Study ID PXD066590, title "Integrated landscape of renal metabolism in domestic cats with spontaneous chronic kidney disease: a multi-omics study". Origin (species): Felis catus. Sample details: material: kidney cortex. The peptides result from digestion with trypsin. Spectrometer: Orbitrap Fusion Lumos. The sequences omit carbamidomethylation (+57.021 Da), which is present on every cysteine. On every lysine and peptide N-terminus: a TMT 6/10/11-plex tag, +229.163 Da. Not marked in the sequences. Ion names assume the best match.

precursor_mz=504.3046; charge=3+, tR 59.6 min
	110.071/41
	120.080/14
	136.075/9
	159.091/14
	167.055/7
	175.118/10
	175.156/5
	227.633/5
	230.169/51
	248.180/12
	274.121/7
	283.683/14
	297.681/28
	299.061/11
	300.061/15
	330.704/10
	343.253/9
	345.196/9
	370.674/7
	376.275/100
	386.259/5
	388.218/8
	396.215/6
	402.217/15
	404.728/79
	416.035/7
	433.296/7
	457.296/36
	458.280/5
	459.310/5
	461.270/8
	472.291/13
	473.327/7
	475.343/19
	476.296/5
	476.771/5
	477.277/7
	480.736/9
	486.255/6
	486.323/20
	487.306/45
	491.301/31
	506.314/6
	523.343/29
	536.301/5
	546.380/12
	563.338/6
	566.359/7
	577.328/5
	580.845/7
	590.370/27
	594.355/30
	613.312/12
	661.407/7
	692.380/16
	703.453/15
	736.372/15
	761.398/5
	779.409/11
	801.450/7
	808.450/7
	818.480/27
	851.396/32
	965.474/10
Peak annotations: 376.275 = y1 +K, 491.301 = y2 +D, 590.370 = y3 +V, 703.453 = y4 +L, 818.480 = y5 +D, 343.253 = b1 +I, 457.296 = b2 +N, 594.355 = b3 +H, 297.681 = b3²⁺, 808.450 = b5 +VD, 404.728 = b5²⁺, 461.270 = b6²⁺ +L, 801.450 = y5-NH3, 577.328 = b3-NH3, 396.215 = b5-NH3²⁺, 566.359 = a3, 110.071 = imm H, 230.169 = intact tag
Rank 1: INHVDLVDK
Confidence: confident
Chemical formula: C62[13C]8H117N15[15N]2O19
Precursor error: -0.1 ppm
Share of listed intensity explained: 50%
Bonds covered: 8 of 8
Taxon: Felis catus
Precursor neutral mass: 1509.892 Da
Stretches of unproven order: none